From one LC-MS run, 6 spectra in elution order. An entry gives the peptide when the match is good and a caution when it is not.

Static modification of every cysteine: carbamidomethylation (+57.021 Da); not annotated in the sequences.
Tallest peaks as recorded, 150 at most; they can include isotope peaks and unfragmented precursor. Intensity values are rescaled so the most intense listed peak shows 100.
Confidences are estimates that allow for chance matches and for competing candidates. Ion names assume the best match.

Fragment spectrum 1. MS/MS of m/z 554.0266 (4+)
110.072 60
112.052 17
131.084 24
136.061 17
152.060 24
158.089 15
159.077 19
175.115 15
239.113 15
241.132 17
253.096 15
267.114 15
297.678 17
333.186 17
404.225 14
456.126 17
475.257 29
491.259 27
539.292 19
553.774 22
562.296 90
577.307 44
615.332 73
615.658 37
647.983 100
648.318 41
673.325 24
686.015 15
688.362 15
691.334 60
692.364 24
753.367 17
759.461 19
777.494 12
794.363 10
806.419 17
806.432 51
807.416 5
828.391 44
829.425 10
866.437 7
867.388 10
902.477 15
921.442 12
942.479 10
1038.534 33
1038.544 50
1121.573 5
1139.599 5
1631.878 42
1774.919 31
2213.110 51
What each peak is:
| m/z | ion |
|---|---|
| 110.072 | imm(H) |
| 131.084 | a2 |
| 159.077 | b2 |
| 333.186 | y3 |
| 404.225 | y4 |
| 475.257 | y5 |
| 539.292 | b10-H3PO4++ |
| 562.296 | y6 |
| 647.983 | y17+++ |
| 648.318 | y17+++ 13C |
| 673.325 | y7-H2O |
| 691.334 | y7 |
| 753.367 | b13-NH3++ |
| 828.391 | y8 |
| 942.479 | b18-H3PO4++ |
| 1038.534 | y10 |
| 1121.573 | y11-H3PO4 |
| 1631.878 | y15-H3PO4 |
Ranked matches:
  SAIPDTRPRT[+79.9663]PIHESAATGR | 0.75
  SAIPDT[+79.9663]RPRTPIHESAATGR | 0.20
The doubt is over which residue is modified.

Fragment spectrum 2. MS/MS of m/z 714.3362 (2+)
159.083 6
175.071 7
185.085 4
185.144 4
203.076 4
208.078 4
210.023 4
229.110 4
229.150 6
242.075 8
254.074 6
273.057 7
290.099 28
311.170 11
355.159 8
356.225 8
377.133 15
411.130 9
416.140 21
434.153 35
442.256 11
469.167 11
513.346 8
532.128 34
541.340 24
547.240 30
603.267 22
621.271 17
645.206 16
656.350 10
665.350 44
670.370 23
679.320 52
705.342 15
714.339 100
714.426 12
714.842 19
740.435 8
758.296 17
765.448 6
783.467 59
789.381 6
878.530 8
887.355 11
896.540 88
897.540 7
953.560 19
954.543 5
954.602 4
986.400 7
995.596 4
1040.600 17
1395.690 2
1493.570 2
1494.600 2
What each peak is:
| m/z | ion |
|---|---|
| 175.071 | y2-H3PO4 |
| 290.099 | y3-H3PO4 |
| 311.170 | b3-H2O |
| 377.133 | y4-H3PO4 |
| 434.153 | y5-H3PO4 |
| 532.128 | y5 |
| 541.340 | b5 |
| 547.240 | y6-H3PO4 |
| 645.206 | y6 |
| 665.350 | precursor-H3PO4++ |
| 670.370 | b6 |
| 705.342 | precursor-H2O++ |
| 714.339 | precursor++ |
| 714.842 | precursor++ 13C |
| 758.296 | y7 |
| 765.448 | b7-H2O |
| 783.467 | b7 |
| 878.530 | b8-H2O |
| 887.355 | y8 |
| 896.540 | b8 |
| 897.540 | b8 13C |
| 953.560 | b9 |
| 986.400 | y9 |
| 1040.600 | b10 |
Ranked matches:
  KAELVELLGSDSS[+79.9663] | 0.50
  KAELVELLGSDS[+79.9663]S | 0.45
The doubt is over which residue is modified.

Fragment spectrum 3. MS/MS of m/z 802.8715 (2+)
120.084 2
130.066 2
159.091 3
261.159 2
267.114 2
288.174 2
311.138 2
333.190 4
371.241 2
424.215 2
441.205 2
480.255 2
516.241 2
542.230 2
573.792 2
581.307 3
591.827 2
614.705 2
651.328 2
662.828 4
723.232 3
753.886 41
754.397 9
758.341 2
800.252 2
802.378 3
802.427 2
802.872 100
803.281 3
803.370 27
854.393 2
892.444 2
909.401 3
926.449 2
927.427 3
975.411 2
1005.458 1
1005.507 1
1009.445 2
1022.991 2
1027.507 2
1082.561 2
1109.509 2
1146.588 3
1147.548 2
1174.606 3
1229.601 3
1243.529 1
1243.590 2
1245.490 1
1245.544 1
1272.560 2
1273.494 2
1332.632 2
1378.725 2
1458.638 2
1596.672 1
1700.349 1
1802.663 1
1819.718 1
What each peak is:
| m/z | ion |
|---|---|
| 159.091 | imm(W) |
| 333.190 | y2 |
| 371.241 | int. LTR |
| 480.255 | y3 |
| 516.241 | int. TREE |
| 581.307 | y4 |
| 662.828 | y10++ |
| 753.886 | precursor-H3PO4++ |
| 802.872 | precursor++ |
| 803.370 | precursor++ 13C |
| 909.401 | b7 |
| 926.449 | b8-H3PO4 |
| 1027.507 | b9-H3PO4 |
| 1272.560 | b10 |
| 1458.638 | b11 |
Ranked matches:
  S[+79.9663]LTREEIDTFWK | 0.95
Modifications: phosphorylation on S1
Elemental formula: C69H106N17O25P
Precursor mass error: +0.1 ppm
Bonds covered: 6 of 11

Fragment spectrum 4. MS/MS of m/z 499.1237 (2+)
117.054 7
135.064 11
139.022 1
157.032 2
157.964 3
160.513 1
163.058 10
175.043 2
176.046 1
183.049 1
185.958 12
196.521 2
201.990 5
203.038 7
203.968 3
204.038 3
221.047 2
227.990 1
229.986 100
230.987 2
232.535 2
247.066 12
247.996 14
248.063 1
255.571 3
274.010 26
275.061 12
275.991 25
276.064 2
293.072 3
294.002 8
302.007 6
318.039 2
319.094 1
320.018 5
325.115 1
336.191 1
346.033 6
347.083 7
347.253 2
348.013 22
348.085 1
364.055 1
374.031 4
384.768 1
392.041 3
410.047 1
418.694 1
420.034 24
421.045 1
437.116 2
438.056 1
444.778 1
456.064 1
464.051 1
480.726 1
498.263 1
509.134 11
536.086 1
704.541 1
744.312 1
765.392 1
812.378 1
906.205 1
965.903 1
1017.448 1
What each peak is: none made
Ranked matches: no reliable match

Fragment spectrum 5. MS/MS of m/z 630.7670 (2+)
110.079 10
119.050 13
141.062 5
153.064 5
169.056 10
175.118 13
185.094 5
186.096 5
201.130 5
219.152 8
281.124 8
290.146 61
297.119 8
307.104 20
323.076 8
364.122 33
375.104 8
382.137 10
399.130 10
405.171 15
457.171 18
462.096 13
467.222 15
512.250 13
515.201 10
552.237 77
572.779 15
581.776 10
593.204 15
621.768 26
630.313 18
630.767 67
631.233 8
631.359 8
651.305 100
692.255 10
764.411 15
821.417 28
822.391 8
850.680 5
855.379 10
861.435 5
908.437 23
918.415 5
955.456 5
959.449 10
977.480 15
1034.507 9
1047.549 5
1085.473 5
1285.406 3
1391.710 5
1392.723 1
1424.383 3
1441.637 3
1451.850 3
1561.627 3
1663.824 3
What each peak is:
| m/z | ion |
|---|---|
| 169.056 | b2-NH3 |
| 175.118 | y1 |
| 290.146 | y2 |
| 405.171 | y3 |
| 512.250 | b6-H3PO4 |
| 552.237 | y4 |
| 581.776 | precursor-H3PO4++ |
| 593.204 | b6-NH3 |
| 621.768 | precursor-H2O++ |
| 651.305 | y5 |
| 692.255 | b7-NH3 |
| 821.417 | y7 |
| 908.437 | y8 |
| 977.480 | y9-H3PO4 |
Ranked matches:
  QGS[+79.9663]SGIVFDDR | 0.95
Modifications: phosphorylation on S3
Elemental formula: C49H78N15O22P
Precursor mass error: +0.9 ppm
Bonds covered: 7 of 10
Protein match: Uncharacterized protein At1g15400 (At1g15400, Q9XI29)
Species: Arabidopsis thaliana

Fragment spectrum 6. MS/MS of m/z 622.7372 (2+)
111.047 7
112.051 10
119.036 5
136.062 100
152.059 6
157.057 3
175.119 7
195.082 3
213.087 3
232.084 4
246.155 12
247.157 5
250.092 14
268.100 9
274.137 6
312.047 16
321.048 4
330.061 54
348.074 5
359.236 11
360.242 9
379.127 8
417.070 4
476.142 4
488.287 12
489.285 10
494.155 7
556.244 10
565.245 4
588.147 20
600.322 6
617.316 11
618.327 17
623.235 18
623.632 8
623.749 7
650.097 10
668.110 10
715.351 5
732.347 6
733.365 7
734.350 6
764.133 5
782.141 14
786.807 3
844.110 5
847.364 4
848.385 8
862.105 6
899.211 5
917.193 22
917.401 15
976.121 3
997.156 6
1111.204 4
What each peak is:
| m/z | ion |
|---|---|
| 175.119 | y1 |
| 213.087 | b2-H3PO4 |
| 246.155 | y2 |
| 247.157 | y2 13C |
| 359.236 | y3 |
| 488.287 | y4 |
| 617.316 | y5 |
| 732.347 | y6 |
| 847.364 | y7 |
| 917.401 | y8-NH3 |
Ranked matches:
  ET[+79.9663]SDDEELAR | 0.50
  ETS[+79.9663]DDEELAR | 0.45
The doubt is over which residue is modified.

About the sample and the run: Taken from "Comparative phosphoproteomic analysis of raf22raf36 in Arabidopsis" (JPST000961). The sample material stems from Arabidopsis thaliana. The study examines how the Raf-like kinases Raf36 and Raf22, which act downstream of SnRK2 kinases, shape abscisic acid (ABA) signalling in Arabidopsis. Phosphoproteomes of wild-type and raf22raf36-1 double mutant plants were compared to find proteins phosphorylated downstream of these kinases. For digestion, trypsin was used. Tandem mass spectra were obtained on TripleTOF 5600.